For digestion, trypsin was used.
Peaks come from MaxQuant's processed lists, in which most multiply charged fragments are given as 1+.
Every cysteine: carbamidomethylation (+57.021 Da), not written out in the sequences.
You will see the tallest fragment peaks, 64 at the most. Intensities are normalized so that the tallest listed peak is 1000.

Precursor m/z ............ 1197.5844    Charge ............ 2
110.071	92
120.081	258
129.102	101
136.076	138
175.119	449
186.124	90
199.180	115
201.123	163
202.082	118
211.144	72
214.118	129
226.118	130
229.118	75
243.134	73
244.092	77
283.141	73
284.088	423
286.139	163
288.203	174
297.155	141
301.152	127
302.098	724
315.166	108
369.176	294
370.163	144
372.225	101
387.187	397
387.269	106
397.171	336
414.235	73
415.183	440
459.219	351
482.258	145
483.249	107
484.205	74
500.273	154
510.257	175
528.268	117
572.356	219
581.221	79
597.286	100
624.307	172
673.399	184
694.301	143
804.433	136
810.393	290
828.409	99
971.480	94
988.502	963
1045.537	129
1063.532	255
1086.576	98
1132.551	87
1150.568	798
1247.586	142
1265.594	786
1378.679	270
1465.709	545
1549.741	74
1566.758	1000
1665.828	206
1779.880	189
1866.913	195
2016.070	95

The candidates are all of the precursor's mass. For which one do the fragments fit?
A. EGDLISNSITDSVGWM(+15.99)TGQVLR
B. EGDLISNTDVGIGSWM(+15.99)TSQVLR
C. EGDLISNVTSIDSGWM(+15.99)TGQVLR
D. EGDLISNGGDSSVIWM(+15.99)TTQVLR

C, which is EGDLISNVTSIDSGWM(+15.99)TGQVLR. b and y ion matches: 13 for A, 9 for B, 18 for C and 9 for D.

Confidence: 95%
Annotation: y1 +R at 175.119, y2 +L at 288.203, y3 +V at 387.269, y5 +GQ at 572.356, y6 +T at 673.399, y9 +GWM(+15.99) at 1063.532, y10 +S at 1150.568, y11 +D at 1265.594, y12 +I at 1378.679, y13 +S at 1465.709, y14 +T at 1566.758, y15 +V at 1665.828, y16 +N at 1779.880, y17 +S at 1866.913, b3 +EGD at 302.098, b4 +L at 415.183, b5 +I at 528.268, b8 +SNV at 828.409, y8-H2O at 988.502, y10-CH4SO at 1086.576, y10-H2O at 1132.551, y11-H2O at 1247.586, y14-NH3 at 1549.741, b3-H2O at 284.088, b4-H2O at 397.171, b5-H2O at 510.257, b6-H2O at 597.286, b8-H2O at 810.393, a4 at 387.187, a5 at 500.273, int. NV-CO at 186.124, int. IS at 201.123, int. SN at 202.082, int. NV at 214.118, int. DL at 229.118, int. SNV-H2O at 283.141, int. GDL at 286.139, int. ISN-H2O at 297.155, int. SNV at 301.152, int. ISN at 315.166, int. ISNV at 414.235